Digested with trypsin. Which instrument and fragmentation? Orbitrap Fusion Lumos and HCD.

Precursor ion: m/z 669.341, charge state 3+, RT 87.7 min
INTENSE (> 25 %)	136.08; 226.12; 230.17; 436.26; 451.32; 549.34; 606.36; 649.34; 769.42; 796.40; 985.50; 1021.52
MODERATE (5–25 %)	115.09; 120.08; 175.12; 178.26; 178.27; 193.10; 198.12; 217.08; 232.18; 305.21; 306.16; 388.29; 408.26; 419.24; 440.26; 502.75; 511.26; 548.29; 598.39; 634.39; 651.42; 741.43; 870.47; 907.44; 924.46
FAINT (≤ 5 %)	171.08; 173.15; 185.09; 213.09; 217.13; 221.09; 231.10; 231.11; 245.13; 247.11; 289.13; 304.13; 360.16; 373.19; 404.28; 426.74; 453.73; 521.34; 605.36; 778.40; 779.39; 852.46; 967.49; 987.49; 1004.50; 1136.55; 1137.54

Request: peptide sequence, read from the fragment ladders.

Precursor m/z = 669.341, charge = 3+, neutral mass = 2005.001 Da.

y series, reading in from the C-terminus, initial value water plus a proton (19.018):
y1 175.12: +156.10 = R
y2 306.16: +131.04 = M
y3 419.24: +113.08 = L/I
y4 548.29: +129.05 = E
y5 649.34: +101.05 = T
y6 796.40: +147.06 = F
y7 924.46: +128.06 = Q
y8 1021.52: +97.06 = P
y9 1136.55: +115.03 = D
From: last y ion; to: whole peptide (MH+); difference: 869.46 = residues not identified by this step

b ions in order from the N-terminus, measured from a proton (1.007):
b1 436.26: +435.25 = M with the terminal +304.21
b2 549.34: +113.08 = L/I
b3 606.36: +57.02 = G
b4 769.42: +163.06 = Y
b5 870.47: +101.05 = T
b6 985.50: +115.03 = D

Matched to (tmtpro)-MLGYTDPQFTELMR, 2004.997 Da calc. Telling L from I takes more than these masses.

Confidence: 99%
Fragment ions: 120.08 [imm F] | 136.08 [imm Y] | 175.12 [y1] | 185.09 [DP-CO internal] | 193.10 [GY-CO internal] | 198.12 [PQ-CO internal] | 213.09 [DP internal] | 217.08 [TD internal] | 221.09 [GY internal] | 226.12 [PQ internal] | 231.10 [TE internal] | 245.13 [LM internal] | 289.13 [y2-NH3] | 305.21 [intact tag] | 306.16 [y2] | 373.19 [PQF internal] | 408.26 [a1] | 419.24 [y3] | 436.26 [b1] | 453.73 [y7-H2O²⁺] | 502.75 [y8-NH3²⁺] | 511.26 [y8²⁺] | 521.34 [a2] | 548.29 [y4] | 549.34 [b2] | 606.36 [b3] | 649.34 [y5] | 741.43 [a4] | 769.42 [b4] | 778.40 [y6-H2O] | 796.40 [y6] | 852.46 [b5-H2O] | 870.47 [b5] | 907.44 [y7-NH3] | 924.46 [y7] | 967.49 [b6-H2O] | 985.50 [b6] | 1004.50 [y8-NH3] | 1021.52 [y8] | 1136.55 [y9] | 1137.54 [y9 M+1]